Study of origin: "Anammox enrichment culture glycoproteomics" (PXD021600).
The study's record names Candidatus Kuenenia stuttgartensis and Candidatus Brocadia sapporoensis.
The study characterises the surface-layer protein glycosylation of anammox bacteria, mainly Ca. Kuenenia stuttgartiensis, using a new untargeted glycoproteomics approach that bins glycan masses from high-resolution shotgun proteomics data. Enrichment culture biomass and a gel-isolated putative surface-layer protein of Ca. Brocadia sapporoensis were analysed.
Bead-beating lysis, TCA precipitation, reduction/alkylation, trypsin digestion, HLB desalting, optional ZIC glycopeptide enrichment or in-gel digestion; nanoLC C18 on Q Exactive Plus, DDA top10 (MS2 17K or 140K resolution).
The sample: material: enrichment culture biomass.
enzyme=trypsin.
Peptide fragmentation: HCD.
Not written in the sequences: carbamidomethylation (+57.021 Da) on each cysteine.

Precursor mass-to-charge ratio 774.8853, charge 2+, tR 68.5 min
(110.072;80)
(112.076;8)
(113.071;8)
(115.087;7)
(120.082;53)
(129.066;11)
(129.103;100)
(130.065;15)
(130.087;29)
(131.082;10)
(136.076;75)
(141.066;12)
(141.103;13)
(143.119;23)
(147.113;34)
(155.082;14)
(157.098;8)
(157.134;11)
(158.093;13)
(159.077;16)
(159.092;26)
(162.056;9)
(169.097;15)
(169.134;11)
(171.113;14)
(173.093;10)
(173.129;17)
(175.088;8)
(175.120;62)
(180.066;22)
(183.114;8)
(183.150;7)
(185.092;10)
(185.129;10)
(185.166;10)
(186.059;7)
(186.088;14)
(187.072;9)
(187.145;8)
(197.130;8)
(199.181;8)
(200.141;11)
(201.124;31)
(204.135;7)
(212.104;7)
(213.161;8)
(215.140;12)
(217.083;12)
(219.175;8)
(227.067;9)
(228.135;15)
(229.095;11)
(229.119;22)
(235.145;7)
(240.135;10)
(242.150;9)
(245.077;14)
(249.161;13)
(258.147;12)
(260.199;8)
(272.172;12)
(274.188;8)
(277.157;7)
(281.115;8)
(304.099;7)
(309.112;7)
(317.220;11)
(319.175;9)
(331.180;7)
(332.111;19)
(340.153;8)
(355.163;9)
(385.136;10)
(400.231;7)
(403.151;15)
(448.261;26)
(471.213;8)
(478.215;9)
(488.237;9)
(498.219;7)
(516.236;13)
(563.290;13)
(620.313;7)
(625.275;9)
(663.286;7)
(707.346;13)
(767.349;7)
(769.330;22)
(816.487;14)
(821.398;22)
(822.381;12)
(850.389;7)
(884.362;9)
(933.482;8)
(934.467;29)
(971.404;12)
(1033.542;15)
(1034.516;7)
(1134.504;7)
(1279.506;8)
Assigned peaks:
147.113,y1+ +K
260.199,y2+ +I
317.220,y3+ +G
448.261,y4+ +M
563.290,y5+ +N(deam)
620.313,y6+ +G
707.346,y7+ +S
821.398,y8+ +N
934.467,y9+ +I
1033.542,y10+ +V
159.077,b2+ +AS
403.151,b4+ +ED
516.236,b5+ +L
129.103,y1-H2O+
130.087,y1-NH3+
141.066,b2-H2O+
385.136,b4-H2O+
498.219,b5-H2O+
131.082,a2+
488.237,a5+
Interpretation: ASEDLVINSGN(deam)MGIK (confidence 0.99)
Chemical formula: C64H109N17O25S
Theoretical neutral mass: 1547.7501 Da
Bond coverage: 12 of 14
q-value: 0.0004
Measured neutral mass: 1547.756 Da
Order taken from the database: A1-S2, E3-D4